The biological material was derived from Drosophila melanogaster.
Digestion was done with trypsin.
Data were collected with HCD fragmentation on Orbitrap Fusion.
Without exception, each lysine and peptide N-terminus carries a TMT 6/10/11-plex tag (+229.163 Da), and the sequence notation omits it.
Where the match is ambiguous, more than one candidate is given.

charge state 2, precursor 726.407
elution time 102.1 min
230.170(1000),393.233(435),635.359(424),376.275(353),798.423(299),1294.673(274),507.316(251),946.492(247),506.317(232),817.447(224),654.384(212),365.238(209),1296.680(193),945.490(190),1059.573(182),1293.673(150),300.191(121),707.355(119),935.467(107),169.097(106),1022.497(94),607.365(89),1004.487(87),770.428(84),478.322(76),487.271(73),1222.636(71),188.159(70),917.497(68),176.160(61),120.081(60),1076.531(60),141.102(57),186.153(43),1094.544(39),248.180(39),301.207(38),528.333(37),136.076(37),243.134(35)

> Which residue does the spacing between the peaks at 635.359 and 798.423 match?
Gap of 163.064 observed, consistent with residue mass 163.063 for tyrosine (Y).

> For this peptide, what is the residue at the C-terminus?
K, lysine.

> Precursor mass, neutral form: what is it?
Taking the proton mass 1.00728 off the m/z and then multiplying by 2 gives 1450.799 Da.

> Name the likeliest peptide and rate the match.
YLEYFMK (0.99)

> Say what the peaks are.
120.081 Imm-F
136.076 Imm-Y
230.170 whole tag
243.134 internal-LE
365.238 a1
376.275 y1
393.233 b1
478.322 a2
506.317 b2
507.316 y2
607.365 a3
635.359 b3
654.384 y3
770.428 a4
798.423 b4
817.447 y4
917.497 a5
945.490 b5
946.492 y5
1059.573 y6
1076.531 b6